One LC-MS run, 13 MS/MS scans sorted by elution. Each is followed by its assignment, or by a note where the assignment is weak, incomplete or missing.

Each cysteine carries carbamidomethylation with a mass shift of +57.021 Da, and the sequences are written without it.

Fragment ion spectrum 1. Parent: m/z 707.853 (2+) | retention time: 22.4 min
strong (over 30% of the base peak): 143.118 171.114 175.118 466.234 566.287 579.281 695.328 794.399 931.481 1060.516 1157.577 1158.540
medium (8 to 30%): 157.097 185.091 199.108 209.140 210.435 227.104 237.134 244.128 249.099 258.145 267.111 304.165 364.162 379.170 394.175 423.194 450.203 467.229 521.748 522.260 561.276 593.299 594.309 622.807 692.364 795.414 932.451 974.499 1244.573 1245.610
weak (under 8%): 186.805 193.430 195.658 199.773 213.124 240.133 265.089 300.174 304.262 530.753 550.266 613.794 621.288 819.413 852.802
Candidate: GLSPEHVEVYER
Probability correct: 99%
Observed mass: 1413.691 Da | Cleavage: one end was not made by the enzyme
Fragment ions:
* 143.118 = a(2)
* 157.097 = int. SP-CO
* 171.114 = b(2)
* 175.118 = y(1)
* 185.091 = int. SP
* 199.108 = int. PE-CO
* 209.140 = int. HV-CO
* 227.104 = int. PE
* 237.134 = int. HV
* 240.133 = b(3)-H2O
* 258.145 = b(3)
* 304.165 = y(2)
* 364.162 = int. PEH
* 450.203 = y(3)-NH3
* 466.234 = y(7)^2+
* 467.229 = y(3)
* 521.748 = y(8)-H2O^2+
* 530.753 = y(8)^2+
* 566.287 = y(4)
* 579.281 = y(9)^2+
* 593.299 = a(6)
* 613.794 = y(10)-H2O^2+
* 621.288 = b(6)
* 622.807 = y(10)^2+
* 695.328 = y(5)
* 794.399 = y(6)
* 931.481 = y(7)
* 1060.516 = y(8)
* 1157.577 = y(9)
* 1244.573 = y(10)

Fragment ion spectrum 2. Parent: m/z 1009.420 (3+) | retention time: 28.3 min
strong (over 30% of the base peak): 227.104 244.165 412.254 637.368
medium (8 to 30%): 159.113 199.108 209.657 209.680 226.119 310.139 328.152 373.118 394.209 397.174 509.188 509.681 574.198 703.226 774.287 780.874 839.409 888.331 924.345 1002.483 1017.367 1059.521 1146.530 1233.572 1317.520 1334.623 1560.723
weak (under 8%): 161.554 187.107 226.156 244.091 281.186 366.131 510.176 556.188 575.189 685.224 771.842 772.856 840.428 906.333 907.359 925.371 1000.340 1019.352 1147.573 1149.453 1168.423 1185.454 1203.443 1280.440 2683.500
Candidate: SVPCDSNEANEMMPETSSGYSDPQPAPK at M+1
Probability correct: 85%
Observed mass: 3025.238 Da (M+1 peak)
Fragment ions:
* 159.113 = a(2)
* 187.107 = b(2)
* 199.108 = int. PE-CO
* 226.119 = int. PQ
* 226.156 = y(2)-H2O
* 227.104 = int. PE
* 244.091 = int. NE
* 244.165 = y(2)
* 310.139 = int. PET-H2O
* 328.152 = int. PET
* 366.131 = int. YSD
* 373.118 = int. PCD
* 394.209 = int. PQPA
* 412.254 = y(4)
* 637.368 = y(6)
* 771.842 = y(15)-H2O^2+
* 780.874 = y(15)^2+
* 839.409 = y(8)
* 1002.483 = y(9)
* 1059.521 = y(10)
* 1146.530 = y(11)
* 1185.454 = b(11)-H2O
* 1203.443 = b(11)
* 1233.572 = y(12)
* 1334.623 = y(13)
* 1560.723 = y(15)

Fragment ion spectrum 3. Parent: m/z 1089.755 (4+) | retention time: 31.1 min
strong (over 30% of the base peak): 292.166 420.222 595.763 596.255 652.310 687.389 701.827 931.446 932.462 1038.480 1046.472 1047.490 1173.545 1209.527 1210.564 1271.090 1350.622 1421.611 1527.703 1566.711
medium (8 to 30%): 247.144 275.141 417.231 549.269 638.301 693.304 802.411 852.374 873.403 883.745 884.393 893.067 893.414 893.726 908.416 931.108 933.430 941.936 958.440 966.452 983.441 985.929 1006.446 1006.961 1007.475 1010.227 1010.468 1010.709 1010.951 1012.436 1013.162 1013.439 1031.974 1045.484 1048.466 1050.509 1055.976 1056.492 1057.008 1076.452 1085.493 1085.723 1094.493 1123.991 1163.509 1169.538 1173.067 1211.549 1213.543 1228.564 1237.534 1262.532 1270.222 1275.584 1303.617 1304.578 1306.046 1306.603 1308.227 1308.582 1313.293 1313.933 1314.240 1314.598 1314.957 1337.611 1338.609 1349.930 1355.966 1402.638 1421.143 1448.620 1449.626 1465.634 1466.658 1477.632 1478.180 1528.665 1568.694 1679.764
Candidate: YKQESSESHNIVITEHEVAQDDHLTQQYN[Deamidated]EDRNPIST
Probability correct: 98%
Observed mass: 4354.991 Da
Fragment ions:
* 275.141 = b(4)^2+
* 292.166 = b(2)
* 417.231 = y(4)
* 420.222 = b(3)
* 549.269 = b(4)
* 595.763 = b(10)^2+
* 652.310 = b(11)^2+
* 687.389 = y(6)
* 701.827 = b(12)^2+
* 802.411 = y(7)
* 852.374 = b(7)
* 893.067 = b(23)^3+
* 931.446 = y(8)
* 933.430 = b(16)-NH3^2+
* 941.936 = b(16)^2+
* 966.452 = y(16)^2+
* 1046.472 = y(9)
* 1047.490 = b(18)-NH3^2+
* 1048.466 = a(9)
* 1076.452 = b(9)
* 1085.493 = parent-NH3^4+
* 1209.527 = y(10)
* 1228.564 = y(21)-H2O^2+
* 1237.534 = y(21)^2+
* 1303.617 = b(11)
* 1313.933 = b(33)^3+
* 1337.611 = y(11)
* 1338.609 = y(11) iso1
* 1402.638 = b(12)
* 1421.143 = y(24)^2+
* 1448.620 = y(12)-NH3
* 1449.626 = y(12)-NH3 iso1
* 1465.634 = y(12)
* 1566.711 = y(13)
* 1679.764 = y(14)

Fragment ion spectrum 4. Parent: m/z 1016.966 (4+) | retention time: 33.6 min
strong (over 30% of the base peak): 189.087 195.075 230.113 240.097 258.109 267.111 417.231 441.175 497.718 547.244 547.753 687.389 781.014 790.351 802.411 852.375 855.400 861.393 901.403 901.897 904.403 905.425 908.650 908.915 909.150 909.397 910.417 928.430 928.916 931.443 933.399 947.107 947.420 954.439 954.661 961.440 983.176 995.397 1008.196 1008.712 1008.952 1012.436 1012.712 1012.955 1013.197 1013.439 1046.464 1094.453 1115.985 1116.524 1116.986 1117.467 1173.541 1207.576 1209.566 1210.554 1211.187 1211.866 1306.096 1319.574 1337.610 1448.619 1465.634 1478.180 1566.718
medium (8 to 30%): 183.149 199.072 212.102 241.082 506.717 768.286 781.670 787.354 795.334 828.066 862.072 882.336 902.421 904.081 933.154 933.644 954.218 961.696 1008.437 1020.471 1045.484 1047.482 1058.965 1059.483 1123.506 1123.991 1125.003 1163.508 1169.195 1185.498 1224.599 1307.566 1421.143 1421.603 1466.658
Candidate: QESSESHNIVITEHEVAQDDHLTQQYN[Deamidated]EDRNPIST
Probability correct: 70%
Runners-up: QESSESHNIVITEHEVAQDDHLTQQ[Deamidated]YNEDRNPIST (15%)
Observed mass: 4063.835 Da
Fragment ions for the leading candidate:
* 189.087 = y(2)-H2O
* 212.102 = int. NP
* 230.113 = a(2)
* 240.097 = b(2)-H2O
* 241.082 = b(2)-NH3
* 258.109 = b(2)
* 267.111 = int. EH
* 417.231 = y(4)
* 441.175 = b(8)-H2O^2+
* 497.718 = b(9)-H2O^2+
* 506.717 = b(9)^2+
* 547.244 = b(10)-H2O^2+
* 687.389 = y(6)
* 768.286 = b(7)-NH3
* 787.354 = b(14)-H2O^2+
* 802.411 = y(7)
* 852.375 = b(15)-NH3^2+
* 882.336 = b(8)-NH3
* 901.897 = b(16)-NH3^2+
* 908.915 = y(15)^2+
* 910.417 = b(16)^2+
* 931.443 = y(8)
* 995.397 = b(9)-NH3
* 1012.436 = b(9)
* 1012.712 = parent-NH3^4+
* 1012.955 = parent-NH3^4+ iso1
* 1013.197 = parent-NH3^4+ iso2
* 1013.439 = parent-NH3^4+ iso3
* 1045.484 = b(27)^3+
* 1046.464 = y(9)
* 1058.965 = b(19)-NH3^2+
* 1094.453 = b(10)-NH3
* 1115.985 = b(20)-H2O^2+
* 1123.506 = y(19)^2+
* 1125.003 = b(20)^2+
* 1207.576 = b(11)-NH3
* 1224.599 = b(11)
* 1306.096 = y(22)^2+
* 1319.574 = y(11)-H2O
* 1337.610 = y(11)
* 1421.143 = y(24)^2+
* 1448.619 = y(12)-NH3
* 1465.634 = y(12)
* 1566.718 = y(13)

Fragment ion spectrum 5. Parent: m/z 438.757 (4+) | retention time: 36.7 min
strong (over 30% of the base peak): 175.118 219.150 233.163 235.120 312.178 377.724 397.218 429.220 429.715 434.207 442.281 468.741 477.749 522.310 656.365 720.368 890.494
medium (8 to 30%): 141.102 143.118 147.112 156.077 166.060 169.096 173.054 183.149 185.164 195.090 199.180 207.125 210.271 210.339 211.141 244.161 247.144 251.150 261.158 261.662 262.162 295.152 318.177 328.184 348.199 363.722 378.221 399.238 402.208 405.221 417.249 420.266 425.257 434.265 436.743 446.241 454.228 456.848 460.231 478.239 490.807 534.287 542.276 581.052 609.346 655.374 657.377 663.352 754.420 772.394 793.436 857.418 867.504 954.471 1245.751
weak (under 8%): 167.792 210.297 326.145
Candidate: PALHVHVILYSPIHR
Probability correct: 99%
Observed mass: 1750.999 Da
Fragment ions:
* 141.102 = a(2)
* 169.096 = b(2)
* 175.118 = y(1)
* 261.662 = y(4)^2+
* 295.152 = y(2)-NH3
* 312.178 = y(2)
* 328.184 = b(6)^2+
* 348.199 = int. PIH
* 377.724 = b(7)^2+
* 425.257 = y(3)
* 434.265 = b(8)^2+
* 490.807 = b(9)^2+
* 522.310 = y(4)
* 609.346 = y(5)
* 655.374 = b(6)
* 867.504 = b(8)

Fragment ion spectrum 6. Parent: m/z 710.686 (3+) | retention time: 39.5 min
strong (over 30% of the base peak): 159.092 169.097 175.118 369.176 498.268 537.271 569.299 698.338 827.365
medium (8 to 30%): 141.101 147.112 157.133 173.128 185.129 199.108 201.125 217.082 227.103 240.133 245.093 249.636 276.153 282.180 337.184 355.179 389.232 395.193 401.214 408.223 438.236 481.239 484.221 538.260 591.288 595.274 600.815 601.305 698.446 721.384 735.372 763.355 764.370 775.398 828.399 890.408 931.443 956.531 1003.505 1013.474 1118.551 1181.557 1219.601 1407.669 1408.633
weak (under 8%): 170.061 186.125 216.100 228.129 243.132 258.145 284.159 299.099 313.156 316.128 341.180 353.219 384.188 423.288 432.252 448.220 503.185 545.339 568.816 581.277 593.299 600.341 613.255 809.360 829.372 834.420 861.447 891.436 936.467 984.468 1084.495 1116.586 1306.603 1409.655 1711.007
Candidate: ALPAPAAEPEPAWEEAPPER at M+2
Probability correct: 99%
Observed mass: 2129.036 Da (M+2 peak)
Fragment ions:
* 157.133 = a(2)
* 159.092 = Imm-W
* 175.118 = y(1)
* 185.129 = b(2)
* 240.133 = int. APA
* 249.636 = y(4)^2+
* 276.153 = y(5)-H2O^2+
* 282.180 = b(3)
* 337.184 = int. PAPA
* 353.219 = b(4)
* 355.179 = int. PAW
* 369.176 = int. PAAE
* 384.188 = y(3)-NH3
* 395.193 = int. PEPA
* 401.214 = y(3)
* 408.223 = int. PAPAA
* 481.239 = y(4)-NH3
* 484.221 = int. EPAW
* 498.268 = y(4)
* 569.299 = y(5)
* 591.288 = y(10)^2+
* 595.274 = int. PAAEPE
* 698.338 = y(6)
* 721.384 = b(8)
* 1013.474 = y(8)
* 1084.495 = y(9)
* 1181.557 = y(10)
* 1407.669 = y(12)

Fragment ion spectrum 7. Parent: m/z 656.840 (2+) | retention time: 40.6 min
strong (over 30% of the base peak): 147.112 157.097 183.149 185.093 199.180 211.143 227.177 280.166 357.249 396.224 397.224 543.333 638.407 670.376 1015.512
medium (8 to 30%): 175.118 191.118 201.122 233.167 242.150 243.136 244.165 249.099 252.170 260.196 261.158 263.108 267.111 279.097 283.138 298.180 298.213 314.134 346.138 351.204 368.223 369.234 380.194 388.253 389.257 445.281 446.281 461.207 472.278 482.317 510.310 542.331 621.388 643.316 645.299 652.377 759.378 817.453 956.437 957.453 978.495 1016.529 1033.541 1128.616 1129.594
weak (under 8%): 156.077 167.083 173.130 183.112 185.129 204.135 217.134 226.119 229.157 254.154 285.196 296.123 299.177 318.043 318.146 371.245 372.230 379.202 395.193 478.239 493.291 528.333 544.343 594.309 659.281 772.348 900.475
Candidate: SPIDT[Dehydrated]FPTDPIK
Probability correct: 75%
Runners-up: SPID[Dehydrated]TFPTDPIK (10%)
Observed mass: 1311.665 Da
Fragment ions for the leading candidate:
* 147.112 = y(1)
* 157.097 = a(2)
* 167.083 = b(2)-H2O
* 185.093 = b(2)
* 260.196 = y(2)
* 280.166 = b(3)-H2O
* 296.123 = int. PTD-H2O
* 298.180 = b(3)
* 314.134 = int. PTD
* 346.138 = int. DT[Dehydrated]F
* 357.249 = y(3)
* 395.193 = b(4)-H2O
* 461.207 = int. FPTD
* 472.278 = y(4)
* 478.239 = b(5)-H2O
* 643.316 = b(6)
* 652.377 = y(6)-H2O
* 670.376 = y(6)
* 817.453 = y(7)
* 900.475 = y(8)
* 956.437 = b(9)
* 1015.512 = y(9)

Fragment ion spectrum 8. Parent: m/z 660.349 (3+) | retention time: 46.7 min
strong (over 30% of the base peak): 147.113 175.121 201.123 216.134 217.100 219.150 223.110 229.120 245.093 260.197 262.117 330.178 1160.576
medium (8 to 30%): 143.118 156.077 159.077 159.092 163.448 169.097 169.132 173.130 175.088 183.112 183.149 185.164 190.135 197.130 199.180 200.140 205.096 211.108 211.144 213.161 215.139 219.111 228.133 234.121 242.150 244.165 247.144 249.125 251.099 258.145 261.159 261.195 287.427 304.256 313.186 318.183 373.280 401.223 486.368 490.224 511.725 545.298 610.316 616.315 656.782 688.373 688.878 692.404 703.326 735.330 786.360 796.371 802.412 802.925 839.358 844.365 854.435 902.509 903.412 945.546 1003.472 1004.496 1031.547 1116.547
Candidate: FNLDISKEECQQLIIK at M+1
Probability correct: 99%
Observed mass: 1978.025 Da (M+1 peak)
Fragment ions:
* 147.113 = y(1)
* 234.121 = a(2)
* 245.093 = b(2)-NH3
* 260.197 = y(2)
* 262.117 = b(2)
* 373.280 = y(3)
* 486.368 = y(4)
* 490.224 = b(4)
* 688.373 = y(11)^2+
* 688.878 = y(11)^2+ iso1
* 802.412 = y(13)^2+
* 902.509 = y(7)
* 1031.547 = y(8)
* 1160.576 = y(9)

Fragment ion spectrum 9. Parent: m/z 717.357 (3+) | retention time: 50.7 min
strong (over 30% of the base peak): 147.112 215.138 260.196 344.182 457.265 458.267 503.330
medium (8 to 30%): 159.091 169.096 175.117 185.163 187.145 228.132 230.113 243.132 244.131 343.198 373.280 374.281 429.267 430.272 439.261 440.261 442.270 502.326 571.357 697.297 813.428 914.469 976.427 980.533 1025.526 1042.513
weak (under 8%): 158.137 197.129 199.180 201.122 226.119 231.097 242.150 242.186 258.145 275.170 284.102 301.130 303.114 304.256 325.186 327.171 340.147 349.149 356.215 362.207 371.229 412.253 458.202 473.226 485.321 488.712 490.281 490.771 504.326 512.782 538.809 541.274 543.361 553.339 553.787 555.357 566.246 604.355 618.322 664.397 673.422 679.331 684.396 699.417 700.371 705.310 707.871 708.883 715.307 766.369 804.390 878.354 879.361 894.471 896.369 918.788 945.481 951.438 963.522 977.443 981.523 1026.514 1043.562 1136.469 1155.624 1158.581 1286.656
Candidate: TQGGSQSSYVLQTEELVVN[Ammonia-loss]K
Probability correct: 75%
Observed mass: 2149.049 Da
Fragment ions:
* 147.112 = y(1)
* 226.119 = y(2)-H2O
* 230.113 = b(2)
* 244.131 = y(2)
* 325.186 = y(3)-H2O
* 343.198 = y(3)
* 442.270 = y(4)
* 555.357 = y(5)
* 684.396 = y(6)
* 700.371 = y(12)-H2O^2+
* 715.307 = b(8)-H2O
* 813.428 = y(7)
* 878.354 = b(9)-H2O
* 879.361 = b(9)-NH3
* 896.369 = b(9)
* 914.469 = y(8)
* 977.443 = b(10)-H2O
* 1025.526 = y(9)-NH3
* 1155.624 = y(10)

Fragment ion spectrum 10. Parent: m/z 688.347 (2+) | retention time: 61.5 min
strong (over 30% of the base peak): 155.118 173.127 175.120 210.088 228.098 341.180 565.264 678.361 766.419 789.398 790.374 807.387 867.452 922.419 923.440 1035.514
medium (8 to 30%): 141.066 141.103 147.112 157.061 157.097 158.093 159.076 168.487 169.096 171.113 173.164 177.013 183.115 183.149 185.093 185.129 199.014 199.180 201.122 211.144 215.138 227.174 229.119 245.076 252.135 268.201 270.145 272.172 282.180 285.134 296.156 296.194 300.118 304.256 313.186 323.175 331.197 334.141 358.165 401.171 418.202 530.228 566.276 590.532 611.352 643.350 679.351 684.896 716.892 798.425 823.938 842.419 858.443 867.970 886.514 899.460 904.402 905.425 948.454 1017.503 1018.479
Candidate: ASS[Dehydrated]IIDELFQDR
Probability correct: 70%
Runners-up: AS[Dehydrated]SIIDELFQDR (15%)
Observed mass: 1374.679 Da
Fragment ions for the leading candidate:
* 141.066 = b(2)-H2O
* 157.061 = int. SS[Dehydrated]
* 158.093 = y(1)-NH3
* 159.076 = b(2)
* 175.120 = y(1)
* 199.180 = int. II-CO
* 201.122 = int. ID-CO
* 210.088 = b(3)-H2O
* 227.174 = int. II
* 228.098 = b(3)
* 229.119 = int. ID
* 245.076 = int. DE
* 252.135 = int. SS[Dehydrated]I-H2O
* 270.145 = int. SS[Dehydrated]I
* 296.194 = int. S[Dehydrated]II
* 313.186 = a(4)
* 323.175 = b(4)-H2O
* 341.180 = b(4)
* 401.171 = y(3)-NH3
* 418.202 = y(3)
* 565.264 = y(4)
* 678.361 = y(5)
* 679.351 = parent-H2O^2+
* 789.398 = y(6)-H2O
* 790.374 = y(6)-NH3
* 807.387 = y(6)
* 904.402 = y(7)-H2O
* 922.419 = y(7)
* 1017.503 = y(8)-H2O
* 1018.479 = y(8)-NH3
* 1035.514 = y(8)

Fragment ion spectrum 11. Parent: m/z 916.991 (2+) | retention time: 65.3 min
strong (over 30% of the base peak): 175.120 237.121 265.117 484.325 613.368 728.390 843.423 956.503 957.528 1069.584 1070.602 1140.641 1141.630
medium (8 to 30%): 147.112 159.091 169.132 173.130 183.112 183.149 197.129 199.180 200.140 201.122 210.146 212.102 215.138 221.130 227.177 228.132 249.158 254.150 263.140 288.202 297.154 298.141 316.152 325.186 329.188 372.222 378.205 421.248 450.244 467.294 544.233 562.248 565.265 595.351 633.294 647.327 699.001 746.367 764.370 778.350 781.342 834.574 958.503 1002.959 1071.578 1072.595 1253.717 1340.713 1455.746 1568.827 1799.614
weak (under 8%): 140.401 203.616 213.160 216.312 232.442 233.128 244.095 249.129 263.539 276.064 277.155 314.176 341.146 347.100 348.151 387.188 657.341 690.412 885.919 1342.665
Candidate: TYIN[Deamidated]SLAILDDEPVIR
Probability correct: 98%
Observed mass: 1831.967 Da
Fragment ions:
* 169.132 = int. PV-CO
* 173.130 = int. SL-CO
* 175.120 = y(1)
* 183.112 = int. SL-H2O
* 197.129 = int. PV
* 201.122 = int. SL
* 213.160 = int. VI
* 237.121 = a(2)
* 249.158 = int. YI-CO
* 265.117 = b(2)
* 277.155 = int. YI
* 288.202 = y(2)
* 298.141 = int. IN[Deamidated]S-H2O
* 316.152 = int. IN[Deamidated]S
* 378.205 = b(3)
* 387.188 = int. N[Deamidated]SLA
* 467.294 = y(4)-NH3
* 484.325 = y(4)
* 562.248 = b(5)-H2O
* 595.351 = y(5)-H2O
* 613.368 = y(5)
* 728.390 = y(6)
* 746.367 = b(7)-H2O
* 764.370 = b(7)
* 843.423 = y(7)
* 956.503 = y(8)
* 1069.584 = y(9)
* 1140.641 = y(10)
* 1253.717 = y(11)
* 1455.746 = y(13)
* 1568.827 = y(14)

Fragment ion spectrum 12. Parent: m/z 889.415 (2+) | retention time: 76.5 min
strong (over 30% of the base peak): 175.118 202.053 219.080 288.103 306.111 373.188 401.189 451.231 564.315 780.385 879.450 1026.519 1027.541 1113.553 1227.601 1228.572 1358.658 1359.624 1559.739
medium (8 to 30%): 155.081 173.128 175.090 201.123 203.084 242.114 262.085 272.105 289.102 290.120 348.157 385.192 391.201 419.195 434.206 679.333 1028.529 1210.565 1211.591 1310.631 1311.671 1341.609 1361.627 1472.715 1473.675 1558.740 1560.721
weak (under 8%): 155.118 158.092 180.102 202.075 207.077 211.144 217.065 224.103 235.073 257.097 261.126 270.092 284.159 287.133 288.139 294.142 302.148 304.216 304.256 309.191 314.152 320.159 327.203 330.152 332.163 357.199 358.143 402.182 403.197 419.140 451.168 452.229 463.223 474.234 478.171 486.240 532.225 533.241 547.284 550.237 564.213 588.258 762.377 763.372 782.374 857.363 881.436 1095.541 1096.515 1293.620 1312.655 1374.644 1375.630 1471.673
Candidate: AM[Oxidation]SIMN[Deamidated]SFVTDIFER
Probability correct: 80%
Runners-up: AM[Oxidation]SIMNSFVTDIFER at M+1 (15%)
Observed mass: 1776.815 Da
Fragment ions for the leading candidate:
* 155.081 = b(2)-CH4SO
* 158.092 = y(1)-NH3
* 173.128 = int. SI-CO
* 175.118 = y(1)
* 201.123 = int. SI
* 207.077 = int. M[Oxidation]S-CO
* 217.065 = int. M[Oxidation]S-H2O
* 219.080 = b(2)
* 235.073 = int. M[Oxidation]S
* 242.114 = b(3)-CH4SO
* 287.133 = y(2)-NH3
* 288.103 = b(3)-H2O
* 306.111 = b(3)
* 314.152 = int. SIM-H2O
* 332.163 = int. SIM
* 348.157 = int. M[Oxidation]SI
* 391.201 = a(4)
* 401.189 = b(4)-H2O
* 419.195 = b(4)
* 434.206 = y(3)-NH3
* 451.231 = y(3)
* 486.240 = b(5)-CH4SO
* 532.225 = b(5)-H2O
* 547.284 = y(4)-NH3
* 550.237 = b(5)
* 564.315 = y(4)
* 679.333 = y(5)
* 762.377 = y(6)-H2O
* 763.372 = y(6)-NH3
* 780.385 = y(6)
* 879.450 = y(7)
* 1026.519 = y(8)
* 1095.541 = y(9)-H2O
* 1096.515 = y(9)-NH3
* 1113.553 = y(9)
* 1210.565 = y(10)-H2O
* 1228.572 = y(10)
* 1341.609 = y(11)-H2O
* 1359.624 = y(11)
* 1472.715 = y(12)
* 1559.739 = y(13)

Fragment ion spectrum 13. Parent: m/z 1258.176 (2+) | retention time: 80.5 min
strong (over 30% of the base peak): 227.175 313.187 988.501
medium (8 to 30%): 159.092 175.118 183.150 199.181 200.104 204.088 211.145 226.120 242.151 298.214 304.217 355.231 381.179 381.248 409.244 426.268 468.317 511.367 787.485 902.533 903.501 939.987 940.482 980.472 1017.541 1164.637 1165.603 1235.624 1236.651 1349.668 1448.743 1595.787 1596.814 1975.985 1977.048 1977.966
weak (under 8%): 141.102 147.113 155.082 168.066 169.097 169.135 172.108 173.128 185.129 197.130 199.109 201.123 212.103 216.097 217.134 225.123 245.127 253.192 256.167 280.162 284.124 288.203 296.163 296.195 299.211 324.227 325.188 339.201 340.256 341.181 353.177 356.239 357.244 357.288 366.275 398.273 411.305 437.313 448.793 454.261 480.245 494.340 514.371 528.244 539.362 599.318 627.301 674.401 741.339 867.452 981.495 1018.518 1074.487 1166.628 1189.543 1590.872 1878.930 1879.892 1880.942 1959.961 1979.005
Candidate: LLLQAPPGEFVNAFDDLCLLIR at M+1
Probability correct: 99%
Observed mass: 2514.337 Da (M+1 peak)
Fragment ions:
* 175.118 = y(1)
* 199.181 = a(2)
* 227.175 = b(2)
* 284.124 = int. PGE
* 288.203 = y(2)
* 313.187 = int. LQA
* 340.256 = b(3)
* 355.231 = int. LLQ
* 381.179 = int. PPGE
* 426.268 = int. LLQA
* 468.317 = b(4)
* 514.371 = y(4)
* 528.244 = int. PPGEF
* 539.362 = b(5)
* 674.401 = y(5)
* 787.485 = y(6)
* 939.987 = y(16)^2+
* 940.482 = y(16)^2+ iso1
* 988.501 = y(17)^2+
* 1017.541 = y(8)
* 1235.624 = y(10)
* 1349.668 = y(11)
* 1448.743 = y(12)
* 1595.787 = b(15)-NH3
* 1878.930 = y(16)
* 1975.985 = y(17)

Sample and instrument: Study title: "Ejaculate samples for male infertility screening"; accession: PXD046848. The sample analysed here came from Homo sapiens. The study compares the proteome of whole ejaculate with the proteomes of seminal plasma and spermatozoa separated from the same ejaculate. The aim is to judge whether ejaculate can serve as a simple specimen for protein markers of male fertility. Semen came from three healthy normozoospermic fertile donors; each fraction was measured by label-free shotgun proteomics with technical replicate injections. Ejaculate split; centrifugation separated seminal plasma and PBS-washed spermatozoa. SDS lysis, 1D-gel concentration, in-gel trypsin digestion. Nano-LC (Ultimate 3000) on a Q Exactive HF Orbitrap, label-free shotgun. Sample details: material: spermatozoa; clinical group: healthy normozoospermic fertile. The proteins were cleaved with trypsin. MS instrument: Q Exactive HF.